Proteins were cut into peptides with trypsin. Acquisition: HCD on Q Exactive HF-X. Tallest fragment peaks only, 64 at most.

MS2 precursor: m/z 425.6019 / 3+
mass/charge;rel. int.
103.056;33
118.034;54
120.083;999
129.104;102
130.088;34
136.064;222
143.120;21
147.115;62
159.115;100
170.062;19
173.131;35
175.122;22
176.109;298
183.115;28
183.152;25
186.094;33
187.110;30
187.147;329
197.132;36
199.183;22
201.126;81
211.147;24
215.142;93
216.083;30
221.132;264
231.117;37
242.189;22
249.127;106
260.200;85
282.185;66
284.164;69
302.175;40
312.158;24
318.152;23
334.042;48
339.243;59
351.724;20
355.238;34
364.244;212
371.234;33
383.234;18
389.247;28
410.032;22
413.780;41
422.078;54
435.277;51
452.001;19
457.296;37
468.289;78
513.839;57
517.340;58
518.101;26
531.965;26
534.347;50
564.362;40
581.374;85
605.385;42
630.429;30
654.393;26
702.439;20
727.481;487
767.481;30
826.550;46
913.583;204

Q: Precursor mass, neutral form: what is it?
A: The neutral mass is 1273.784 Da, from (m/z − 1.00728) × 3.

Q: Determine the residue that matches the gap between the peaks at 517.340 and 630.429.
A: The difference is 113.089, which corresponds to leucine or isoleucine (L/I), residue mass 113.084.

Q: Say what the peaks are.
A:
- 120.083: Imm-F
- 727.481: y6
- 187.147: internal-TI-CO
- 221.132: a2
- 364.244: y6 2+
- 913.583: y8
- 249.127: b2
- 129.104: y1-H2O
- 159.115: internal-SV-CO
- 215.142: internal-TI
- 581.374: internal-PLKEI
- 260.200: y2
- 201.126: internal-IS
- 468.289: internal-PLKE
- 284.164: internal-SVP
- 147.115: y1
- 339.243: internal-PLK
- 517.340: y4
- 513.839: y9 2+
- 826.550: y7
- 413.780: y7 2+
- 564.362: y10 2+
- 302.175: internal-TIS
- 457.296: y8 2+
- 231.117: b2-H2O
- 197.132: internal-VP
- 173.131: internal-IS-CO
- 130.088: y1-NH3
- 355.238: y6-H2O 2+
- 371.234: y3-H2O
- 630.429: y5
- 187.110: internal-SV
- 389.247: y3
- 183.115: internal-IS-H2O
- 183.152: internal-PL-CO
- 211.147: internal-PL

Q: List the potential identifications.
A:
  FTISVPLKEIK - firm
Probable co-eluting peptide: IKTDIPAVFIR, charge 3, m/z 424.93; its peaks: y1 175.122, b2 242.189, y3 435.277, y4 534.347, y5 605.385, y6 702.439